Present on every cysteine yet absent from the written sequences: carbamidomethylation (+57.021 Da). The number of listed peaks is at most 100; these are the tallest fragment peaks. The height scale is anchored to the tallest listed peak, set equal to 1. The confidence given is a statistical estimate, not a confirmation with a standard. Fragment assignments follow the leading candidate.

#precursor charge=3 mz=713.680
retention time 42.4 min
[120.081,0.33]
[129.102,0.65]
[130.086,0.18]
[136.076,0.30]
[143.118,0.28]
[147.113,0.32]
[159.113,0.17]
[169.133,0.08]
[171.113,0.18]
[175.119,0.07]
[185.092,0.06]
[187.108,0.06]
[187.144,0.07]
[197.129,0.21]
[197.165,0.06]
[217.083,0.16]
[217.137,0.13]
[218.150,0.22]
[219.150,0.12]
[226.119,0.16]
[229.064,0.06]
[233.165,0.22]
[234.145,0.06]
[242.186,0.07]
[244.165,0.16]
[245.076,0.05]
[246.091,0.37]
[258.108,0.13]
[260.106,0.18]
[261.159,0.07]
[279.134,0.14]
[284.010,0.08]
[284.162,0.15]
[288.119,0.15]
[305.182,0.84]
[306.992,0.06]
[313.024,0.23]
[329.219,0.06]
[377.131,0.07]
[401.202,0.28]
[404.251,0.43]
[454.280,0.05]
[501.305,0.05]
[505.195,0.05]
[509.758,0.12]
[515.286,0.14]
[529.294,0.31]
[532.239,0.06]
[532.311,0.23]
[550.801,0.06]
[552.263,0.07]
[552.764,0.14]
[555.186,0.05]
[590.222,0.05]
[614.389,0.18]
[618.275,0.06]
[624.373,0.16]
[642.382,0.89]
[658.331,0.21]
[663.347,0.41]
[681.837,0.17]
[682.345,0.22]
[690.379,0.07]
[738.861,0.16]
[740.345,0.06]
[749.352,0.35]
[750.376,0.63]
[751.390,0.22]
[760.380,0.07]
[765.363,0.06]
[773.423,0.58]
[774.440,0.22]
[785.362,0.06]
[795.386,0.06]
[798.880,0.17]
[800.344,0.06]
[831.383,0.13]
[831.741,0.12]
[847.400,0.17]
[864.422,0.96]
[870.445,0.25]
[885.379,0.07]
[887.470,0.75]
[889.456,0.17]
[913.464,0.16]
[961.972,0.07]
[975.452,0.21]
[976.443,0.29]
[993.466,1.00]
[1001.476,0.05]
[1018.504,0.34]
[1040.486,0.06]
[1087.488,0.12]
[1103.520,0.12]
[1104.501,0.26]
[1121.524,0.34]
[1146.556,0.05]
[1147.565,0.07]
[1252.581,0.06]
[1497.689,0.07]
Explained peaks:
147.113,y1 +K
218.150,y2 +A
305.182,y3 +S
404.251,y4 +V
532.311,y5 +Q
663.347,y6 +M
750.376,y7 +S
864.422,y8 +N
993.466,y9 +E
1121.524,y10 +Q
242.186,b2 +KI
329.219,b3 +S
529.294,b5 +EA
642.382,b6 +I
773.423,b7 +M
887.470,b8 +N
1018.504,b9 +M
509.758,b9^2
1146.556,b10 +Q
129.102,y1-18
130.086,y1-17
515.286,y5-17
847.400,y8-17
975.452,y9-18
976.443,y9-17
1103.520,y10-18
1104.501,y10-17
552.263,y10-18^2
618.275,y11-17^2
624.373,b6-18
870.445,b8-17
1001.476,b9-17
501.305,a5
614.389,a6
159.113,int(VS-28)
187.108,int(VS)
217.083,int(SE)
246.091,int(MN)
258.108,int(QE)
260.106,int(MQ)
288.119,int(SEA)
377.131,int(MNM)
401.202,int(ISEA)
1147.565,b10 isotope
Best hit: KISEAIMNMQENSMQVSAK
Confidence: firm, 99%
Calculated monoisotopic mass: 2138.0170 Da
Bonds covered: 16 of 18
Protein match: Glypican-6 (GPC6, Q9Y625)
Protein's organism: Homo sapiens
Neutral mass: 2138.018 Da
Residues whose order the peaks leave open: K1-I2, E4-A5

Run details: organism=Homo sapiens. Fragmentation was carried out by HCD.